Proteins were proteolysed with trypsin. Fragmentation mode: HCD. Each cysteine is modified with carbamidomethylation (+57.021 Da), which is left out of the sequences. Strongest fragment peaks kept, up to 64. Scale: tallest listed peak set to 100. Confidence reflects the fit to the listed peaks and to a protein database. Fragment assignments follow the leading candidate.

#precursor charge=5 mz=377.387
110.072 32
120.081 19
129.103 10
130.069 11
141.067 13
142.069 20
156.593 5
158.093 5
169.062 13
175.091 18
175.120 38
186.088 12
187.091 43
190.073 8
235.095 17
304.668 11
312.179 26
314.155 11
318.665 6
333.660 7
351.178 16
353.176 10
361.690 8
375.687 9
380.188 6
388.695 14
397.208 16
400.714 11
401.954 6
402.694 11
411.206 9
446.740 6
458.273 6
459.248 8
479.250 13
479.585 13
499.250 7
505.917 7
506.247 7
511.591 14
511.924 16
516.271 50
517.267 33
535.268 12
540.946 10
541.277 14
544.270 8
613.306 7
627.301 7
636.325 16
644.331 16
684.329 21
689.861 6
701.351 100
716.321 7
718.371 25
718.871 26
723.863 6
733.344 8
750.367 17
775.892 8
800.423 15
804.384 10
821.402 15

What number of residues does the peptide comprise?
Its length is 17 residues.

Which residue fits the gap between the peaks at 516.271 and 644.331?
The gap comes to 128.060. The residue that fits is glutamine (Q), residue mass 128.059.

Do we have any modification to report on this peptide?
No, none.

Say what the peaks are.
y1 +R at 175.120, y2 +H at 312.179, y2++ at 156.593, y3 +F at 459.248, y4 +G at 516.271, y5 +Q at 644.331, y6 +G at 701.351, y6++ at 351.178, y7 +V at 800.423, y7++ at 400.714, y12++ at 689.861, y13++ +G at 718.371, y13+++ at 479.250, y14+++ +N at 517.267, y15+++ +A at 540.946, b13++ at 684.329, y1-NH3 at 158.093, y5-NH3 at 627.301, y5-NH3++ at 314.155, a2 at 235.095, int. AN at 186.088, H immonium at 110.072, F immonium at 120.081, y13+++ M+1 at 479.585, y15+++ M+1 at 541.277, y13++ M+1 at 718.871

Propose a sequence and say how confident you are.
MMANGGIRDHVGQGFHR
Posterior probability: 99%

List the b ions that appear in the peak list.
b13.

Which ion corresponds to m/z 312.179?
m/z 312.179 is y2: the last 2 residues (HR), charge 1+.

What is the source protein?
Spermatogenesis-associated protein 20 (SPATA20, Q8TB22), residues 303 to 319.